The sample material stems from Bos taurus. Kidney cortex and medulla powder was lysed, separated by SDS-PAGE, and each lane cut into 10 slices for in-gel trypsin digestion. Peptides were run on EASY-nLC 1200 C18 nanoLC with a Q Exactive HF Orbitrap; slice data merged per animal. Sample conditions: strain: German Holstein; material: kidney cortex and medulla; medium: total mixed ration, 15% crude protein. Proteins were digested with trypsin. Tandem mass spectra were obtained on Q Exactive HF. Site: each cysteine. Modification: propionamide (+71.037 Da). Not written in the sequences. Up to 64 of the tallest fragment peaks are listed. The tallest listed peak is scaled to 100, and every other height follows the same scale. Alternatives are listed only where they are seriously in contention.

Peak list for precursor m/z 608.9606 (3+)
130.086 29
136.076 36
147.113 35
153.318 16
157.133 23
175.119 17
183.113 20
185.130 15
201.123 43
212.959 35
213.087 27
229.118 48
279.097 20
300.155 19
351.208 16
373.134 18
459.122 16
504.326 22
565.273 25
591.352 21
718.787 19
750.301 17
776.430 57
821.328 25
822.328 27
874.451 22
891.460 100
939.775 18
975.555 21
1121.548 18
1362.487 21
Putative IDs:
  YDIGDGEAIDGQSLMIK | almost certain
Elemental formula: C78H125N19O29S
Monoisotopic mass: 1823.8611 Da
Matched intensity: 67%
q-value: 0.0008
Measured neutral mass: 1823.860 Da
Stretches of unproven order: Y1-D2, I3-E7, G11-Q12, L14-I16
What each peak is: 130.086 is y1-NH3, 136.076 is Imm-Y, 147.113 is y1, 157.133 is int AI-CO, 183.113 is int SL-H2O, 185.130 is int AI, 201.123 is int SL, 229.118 is int DI, 279.097 is b2, 300.155 is int AID, 351.208 is y6-H2O++, 373.134 is int DGEA, 504.326 is y4, 591.352 is y5, 750.301 is b7, 776.430 is y7, 821.328 is b8, 891.460 is y8